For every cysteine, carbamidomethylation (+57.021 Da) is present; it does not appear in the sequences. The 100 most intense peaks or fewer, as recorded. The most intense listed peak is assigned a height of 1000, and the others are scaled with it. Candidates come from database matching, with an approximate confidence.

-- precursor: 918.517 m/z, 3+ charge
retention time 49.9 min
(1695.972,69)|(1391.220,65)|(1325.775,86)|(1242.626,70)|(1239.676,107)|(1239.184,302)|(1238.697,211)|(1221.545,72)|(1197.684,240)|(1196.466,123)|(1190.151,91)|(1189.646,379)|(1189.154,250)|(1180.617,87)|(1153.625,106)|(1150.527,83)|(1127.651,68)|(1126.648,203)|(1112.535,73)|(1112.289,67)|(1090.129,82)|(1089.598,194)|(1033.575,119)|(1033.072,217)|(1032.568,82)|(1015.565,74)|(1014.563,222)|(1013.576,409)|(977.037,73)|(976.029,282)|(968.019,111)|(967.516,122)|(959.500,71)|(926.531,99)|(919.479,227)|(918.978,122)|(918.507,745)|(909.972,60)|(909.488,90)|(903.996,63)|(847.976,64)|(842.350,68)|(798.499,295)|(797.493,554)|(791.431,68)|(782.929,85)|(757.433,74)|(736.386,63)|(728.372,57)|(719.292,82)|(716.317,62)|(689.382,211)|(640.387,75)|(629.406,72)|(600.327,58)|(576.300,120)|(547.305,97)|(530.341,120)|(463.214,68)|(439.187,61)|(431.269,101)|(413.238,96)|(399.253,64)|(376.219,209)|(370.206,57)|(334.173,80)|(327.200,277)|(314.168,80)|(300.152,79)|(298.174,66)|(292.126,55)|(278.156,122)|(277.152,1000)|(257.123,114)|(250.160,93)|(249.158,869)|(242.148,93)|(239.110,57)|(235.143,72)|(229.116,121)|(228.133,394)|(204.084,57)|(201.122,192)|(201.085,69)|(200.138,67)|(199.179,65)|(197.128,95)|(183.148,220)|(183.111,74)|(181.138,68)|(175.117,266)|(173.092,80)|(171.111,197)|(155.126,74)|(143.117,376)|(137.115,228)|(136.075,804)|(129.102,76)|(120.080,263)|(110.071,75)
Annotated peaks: 175.12 is y1, 431.27 is y3, 530.34 is y4, 629.41 is y5, 797.49 is y7, 399.25 is y7(2+), 926.53 is y8, 1013.58 is y9, 1126.65 is y10, 1197.68 is y11, 791.43 is y14(2+), 847.98 is y15(2+), 976.03 is y17(2+), 1032.57 is y18(2+), 1153.63 is y20(2+), 1189.15 is y21(2+), 1238.70 is y22(2+), 277.15 is b2, 376.22 is b3, 576.30 is b5, 689.38 is b6, 782.93 is y14-NH3(2+), 967.52 is y17-NH3(2+), 249.16 is a2, 143.12 is int VA-CO, 171.11 is int VA, 173.09 is int AE-CO, 183.11 is int LS-H2O, 200.14 is int VQ-CO, 201.09 is int AE, 201.12 is int LS, 228.13 is int VQ, 242.15 is int IQ, 257.12 is int QQ, 300.15 is int VAE, 314.17 is int AEL, 327.20 is int VVQ, 334.17 is int YVA, 370.21 is int IQQ, 413.24 is int VAEL, 463.21 is int YVAE, 136.08 is immonium Y, 250.16 is a2+i, 278.16 is b2+i, 798.50 is y7+i, 968.02 is y17-NH3(2+)+i, 1033.07 is y18(2+)+i, 1033.58 is y18(2+)+2i, 1127.65 is y10+i, 1189.65 is y21(2+)+i, 1190.15 is y21(2+)+2i
Interpretation: IYVAELIQQLQQQALSEPAVVQKR as its M+1 isotope
How sure: fairly high
Mods: none
Formula: C123H206N34O37
Explained intensity: 66%
Cleavages seen: 17 of 23
Protein match: Large ribosomal subunit protein bL28m (MRPL28, Q13084)
Observed mass: 2752.529 Da (M+1 peak)

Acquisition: Origin (species): Homo sapiens. Conditions of this sample: material: primary proximal tubular epithelial cells; method: SILAC spike-in (heavy reference), Q Exactive. Fragmentation used: HCD.